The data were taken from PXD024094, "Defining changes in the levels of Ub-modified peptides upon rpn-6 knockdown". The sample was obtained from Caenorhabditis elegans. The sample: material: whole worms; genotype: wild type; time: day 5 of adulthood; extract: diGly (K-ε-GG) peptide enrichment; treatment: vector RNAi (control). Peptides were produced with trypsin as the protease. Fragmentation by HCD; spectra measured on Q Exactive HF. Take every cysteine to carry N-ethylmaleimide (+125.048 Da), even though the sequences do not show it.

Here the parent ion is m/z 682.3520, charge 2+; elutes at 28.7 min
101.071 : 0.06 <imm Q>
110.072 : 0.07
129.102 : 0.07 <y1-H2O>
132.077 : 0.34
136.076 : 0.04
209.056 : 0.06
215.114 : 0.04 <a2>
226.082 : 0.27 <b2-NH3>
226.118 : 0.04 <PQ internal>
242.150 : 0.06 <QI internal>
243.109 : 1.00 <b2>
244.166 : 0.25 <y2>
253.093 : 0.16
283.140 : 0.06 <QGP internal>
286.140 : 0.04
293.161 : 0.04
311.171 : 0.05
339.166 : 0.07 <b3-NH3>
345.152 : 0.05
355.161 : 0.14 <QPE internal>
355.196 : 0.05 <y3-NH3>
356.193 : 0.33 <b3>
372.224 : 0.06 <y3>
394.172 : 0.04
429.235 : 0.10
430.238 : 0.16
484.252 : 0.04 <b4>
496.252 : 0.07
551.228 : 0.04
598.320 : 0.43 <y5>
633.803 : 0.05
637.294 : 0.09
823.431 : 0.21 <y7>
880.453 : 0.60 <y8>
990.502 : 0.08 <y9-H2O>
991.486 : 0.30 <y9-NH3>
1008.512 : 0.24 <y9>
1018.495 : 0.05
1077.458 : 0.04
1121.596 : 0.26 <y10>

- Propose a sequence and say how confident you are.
  NQIQGPQPEQPK
ID confidence: 99%
Lower-ranked matches: nothing close

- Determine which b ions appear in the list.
  b2, b3 and b4.

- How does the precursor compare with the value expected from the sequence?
  The theoretical value, m/z 682.3519, yields a relative error of +0.2 ppm.

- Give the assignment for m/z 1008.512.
  At m/z 1008.512: y9, corresponding to the last 9 residues (QGPQPEQPK), charge 1+.

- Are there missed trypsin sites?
  No missed cleavages.